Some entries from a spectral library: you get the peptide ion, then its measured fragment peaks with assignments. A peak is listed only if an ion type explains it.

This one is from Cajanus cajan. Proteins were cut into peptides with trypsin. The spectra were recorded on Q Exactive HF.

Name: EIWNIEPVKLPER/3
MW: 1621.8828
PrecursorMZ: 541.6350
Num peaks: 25
159.092 82 Imm-W
169.133 11 int. PV-CO
175.119 24 y1
197.129 31 int. PV
200.139 19 int. NI-CO
215.139 54 a2
228.134 16 int. NI
228.171 3 int. VK
301.130 28 int. WN
325.224 3 int. PVK
384.188 3 y3-NH3
401.214 42 y3
414.214 4 int. IWN
419.760 20 y7++
475.277 20 y8-H2O++
514.299 32 y4
597.847 10 y10++
603.331 5 b10-NH3++
642.392 30 y5
690.885 10 y11++
741.460 10 y6
838.514 100 y7
949.539 4 y8-H2O
967.558 30 y8
1080.651 15 y9
ID confidence: 99%

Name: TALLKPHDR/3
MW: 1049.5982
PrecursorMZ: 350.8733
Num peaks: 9
145.097 46 a2
173.092 17 b2
175.119 50 y1
262.632 7 y4++
290.146 5 y2
326.680 6 y5++
427.206 12 y3
524.258 100 y4
652.353 18 y5
ID confidence: 99%